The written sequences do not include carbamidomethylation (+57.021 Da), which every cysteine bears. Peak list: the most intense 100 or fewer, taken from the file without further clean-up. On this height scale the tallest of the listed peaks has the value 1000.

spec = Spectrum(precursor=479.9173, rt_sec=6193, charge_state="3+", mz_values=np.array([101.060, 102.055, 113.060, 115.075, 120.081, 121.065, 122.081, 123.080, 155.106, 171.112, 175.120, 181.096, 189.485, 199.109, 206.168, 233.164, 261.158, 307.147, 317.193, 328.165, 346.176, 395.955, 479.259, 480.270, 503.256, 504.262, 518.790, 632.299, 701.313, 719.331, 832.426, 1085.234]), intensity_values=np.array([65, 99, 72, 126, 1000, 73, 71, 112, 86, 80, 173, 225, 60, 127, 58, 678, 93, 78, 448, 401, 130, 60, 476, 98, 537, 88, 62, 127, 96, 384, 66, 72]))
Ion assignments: 175.120 y1, 317.193 y3, 503.256 y5, 632.299 y6, 719.331 y7, 261.158 b2, 233.164 a2, 171.112 internal PT-28, 181.096 internal PT-18, 199.109 internal PT, 328.165 internal PTF-18, 346.176 internal PTF, 102.055 imm E, 120.081 imm F, 504.262 y5 iso1
Peptide: FIPTFLSEGEAAR
Chance of being right: 0.99
PTMs: none; Backbone bonds with an ion: 6 of 12

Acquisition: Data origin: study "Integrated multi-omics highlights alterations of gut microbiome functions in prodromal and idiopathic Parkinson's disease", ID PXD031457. Sample details: organism: human gut metagenome; material: feces; clinical group: idiopathic REM sleep behaviour disorder. Digestion: trypsin. Tandem mass spectra were obtained on Q Exactive HF.